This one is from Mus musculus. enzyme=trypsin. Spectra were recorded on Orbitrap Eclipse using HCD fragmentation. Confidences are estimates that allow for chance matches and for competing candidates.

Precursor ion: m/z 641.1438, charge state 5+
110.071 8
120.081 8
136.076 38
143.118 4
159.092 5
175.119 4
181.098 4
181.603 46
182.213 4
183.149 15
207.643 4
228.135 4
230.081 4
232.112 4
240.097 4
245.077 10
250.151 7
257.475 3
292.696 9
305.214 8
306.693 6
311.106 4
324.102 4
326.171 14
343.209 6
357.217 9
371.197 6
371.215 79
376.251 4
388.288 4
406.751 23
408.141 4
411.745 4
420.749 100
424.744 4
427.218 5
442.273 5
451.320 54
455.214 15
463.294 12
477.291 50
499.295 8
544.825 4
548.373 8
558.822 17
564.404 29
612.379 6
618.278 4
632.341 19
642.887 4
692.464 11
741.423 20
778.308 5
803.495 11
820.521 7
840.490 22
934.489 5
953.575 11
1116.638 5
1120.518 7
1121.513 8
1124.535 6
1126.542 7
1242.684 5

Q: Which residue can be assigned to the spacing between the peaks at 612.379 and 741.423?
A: The residue matching the gap of 129.044 is glutamate (E), residue mass 129.043.

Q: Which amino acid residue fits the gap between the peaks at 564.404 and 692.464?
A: Subtraction gives 128.060, which matches the residue mass of glutamine (Q) (128.059).

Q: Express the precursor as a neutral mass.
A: 3200.683 Da = 5 × (m/z − 1.00728).

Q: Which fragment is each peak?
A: y1 +K(tmtpro) (451.320) | y2 +L (564.404) | y3 +Q (692.464) | y4 +Q (820.521) | y7 +YC(cam)V (1242.684) | b1 +(tmtpro)-H (442.273) | b2 +G (499.295) | b2^2 (250.151) | b3 +L (612.379) | b3^2 (306.693) | b4 +E (741.423) | b4^2 (371.215) | b5 +V (840.490) | b5^2 (420.749) | b6 +I (953.575) | b6^2 (477.291) | b7 +Y (1116.638) | b7^2 (558.822) | b8^2 +M(ox) (632.341) | y4-NH3 (803.495) | b5-H2O^2 (411.745) | internal VQ (228.135) | internal DE (245.077) | internal YM(ox) (311.106) | internal YC(cam) (324.102) | internal PID (326.171) | internal DEY (408.141) | internal EPID (455.214) | internal PIDEY (618.278) | internal PIDEYC(cam) (778.308) | H immonium (110.071) | Y immonium (136.076) | cleaved tag (305.214)

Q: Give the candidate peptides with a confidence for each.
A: (tmtpro)-HGLEVIYM(ox)IEPIDEYC(cam)VQQLK(tmtpro)
Estimated confidence: 0.99

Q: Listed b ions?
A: b1, b2, b3, b4, b5, b6, b7 and b8.

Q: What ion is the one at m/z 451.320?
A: m/z 451.320 is due to y1, that is, the last residue (K), charge 1+.

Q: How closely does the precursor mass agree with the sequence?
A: Referenced to the computed m/z of 641.1422, the error is +2.5 ppm.